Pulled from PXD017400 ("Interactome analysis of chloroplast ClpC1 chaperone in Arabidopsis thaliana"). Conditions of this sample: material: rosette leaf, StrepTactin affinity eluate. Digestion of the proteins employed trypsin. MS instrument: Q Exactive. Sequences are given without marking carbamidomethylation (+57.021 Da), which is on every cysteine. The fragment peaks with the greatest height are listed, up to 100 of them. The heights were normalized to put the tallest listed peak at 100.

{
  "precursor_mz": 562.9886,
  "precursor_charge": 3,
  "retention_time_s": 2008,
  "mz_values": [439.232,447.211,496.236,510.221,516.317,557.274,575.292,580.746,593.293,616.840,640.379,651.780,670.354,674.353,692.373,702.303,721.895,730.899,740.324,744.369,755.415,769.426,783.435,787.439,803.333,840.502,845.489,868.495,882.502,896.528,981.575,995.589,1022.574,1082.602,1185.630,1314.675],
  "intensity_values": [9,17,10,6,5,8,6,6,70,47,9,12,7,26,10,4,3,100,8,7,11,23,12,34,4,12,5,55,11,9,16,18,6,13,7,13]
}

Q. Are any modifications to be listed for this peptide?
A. Nope.

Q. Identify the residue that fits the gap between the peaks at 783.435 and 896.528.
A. For a gap of 113.093, the match is leucine or isoleucine (L/I), with residue mass 113.084.

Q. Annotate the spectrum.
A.
- y4, 496.24
- y5-H2O, 575.29
- y5, 593.29
- y11^2+, 616.84
- y12^2+, 674.35
- y6, 692.37
- y13-H2O^2+, 721.90
- y13^2+, 730.90
- b7, 783.44
- y14^2+, 787.44
- b8, 896.53
- b9, 995.59

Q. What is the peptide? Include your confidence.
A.
  LLLDGRDIVVPGYEK, 99%

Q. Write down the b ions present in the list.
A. b7, b8 and b9.

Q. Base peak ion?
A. At m/z 730.899: y13^2+, corresponding to the last 13 residues (LDGRDIVVPGYEK), charge 2+.

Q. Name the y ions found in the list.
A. y4, y5, y6, y11, y12, y13 and y14.